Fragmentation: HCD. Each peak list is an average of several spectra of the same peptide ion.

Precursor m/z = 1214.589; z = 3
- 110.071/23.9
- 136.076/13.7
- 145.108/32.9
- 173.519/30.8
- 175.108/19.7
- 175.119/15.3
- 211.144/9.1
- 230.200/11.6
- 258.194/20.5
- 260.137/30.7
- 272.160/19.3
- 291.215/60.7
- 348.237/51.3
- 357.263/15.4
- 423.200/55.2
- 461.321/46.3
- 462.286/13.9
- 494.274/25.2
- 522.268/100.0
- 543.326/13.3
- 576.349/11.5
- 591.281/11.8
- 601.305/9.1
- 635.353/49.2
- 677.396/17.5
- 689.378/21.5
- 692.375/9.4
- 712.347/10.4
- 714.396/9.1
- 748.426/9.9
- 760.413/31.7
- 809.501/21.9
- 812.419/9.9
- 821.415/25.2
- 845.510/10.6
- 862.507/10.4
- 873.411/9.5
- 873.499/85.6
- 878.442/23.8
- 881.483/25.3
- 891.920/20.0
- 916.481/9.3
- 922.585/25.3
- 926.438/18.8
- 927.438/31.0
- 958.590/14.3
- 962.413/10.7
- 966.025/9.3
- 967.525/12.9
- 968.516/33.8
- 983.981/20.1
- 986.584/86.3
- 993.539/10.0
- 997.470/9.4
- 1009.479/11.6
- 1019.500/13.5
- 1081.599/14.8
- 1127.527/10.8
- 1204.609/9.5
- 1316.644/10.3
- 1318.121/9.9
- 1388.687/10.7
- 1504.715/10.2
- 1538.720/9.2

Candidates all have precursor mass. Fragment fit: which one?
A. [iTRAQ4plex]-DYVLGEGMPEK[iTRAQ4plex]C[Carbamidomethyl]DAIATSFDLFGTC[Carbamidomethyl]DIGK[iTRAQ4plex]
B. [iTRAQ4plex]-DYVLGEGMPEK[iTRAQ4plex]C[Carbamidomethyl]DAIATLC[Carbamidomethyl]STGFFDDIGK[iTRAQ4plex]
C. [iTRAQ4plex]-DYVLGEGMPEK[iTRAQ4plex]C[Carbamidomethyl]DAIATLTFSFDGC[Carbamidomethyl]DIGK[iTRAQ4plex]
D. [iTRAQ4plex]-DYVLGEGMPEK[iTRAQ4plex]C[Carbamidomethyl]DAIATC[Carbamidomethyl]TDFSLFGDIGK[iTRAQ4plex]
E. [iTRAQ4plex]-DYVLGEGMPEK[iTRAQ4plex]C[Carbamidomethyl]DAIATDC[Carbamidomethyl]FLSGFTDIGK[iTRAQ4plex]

Candidate E. Number of matched b and y ions: 16 for A, 16 for B, 16 for C, 16 for D and 21 for E.

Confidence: very high
Peak assignments: 136.076 -> immonium Y, 145.108 -> cleaved tag, 260.137 -> b1, 291.215 -> y1, 348.237 -> y2, 423.200 -> b2, 461.321 -> y3, 494.274 -> a3, 522.268 -> b3, 576.349 -> y4, 635.353 -> b4, 677.396 -> y5, 692.375 -> b5, 821.415 -> b6, 878.442 -> b7, 881.483 -> y7, 891.920 -> b13^2, 927.438 -> b14^2, 968.516 -> y8, 983.981 -> b15^2, 1009.479 -> b8, 1019.500 -> b16^2, 1081.599 -> y9, 1127.527 -> b18^2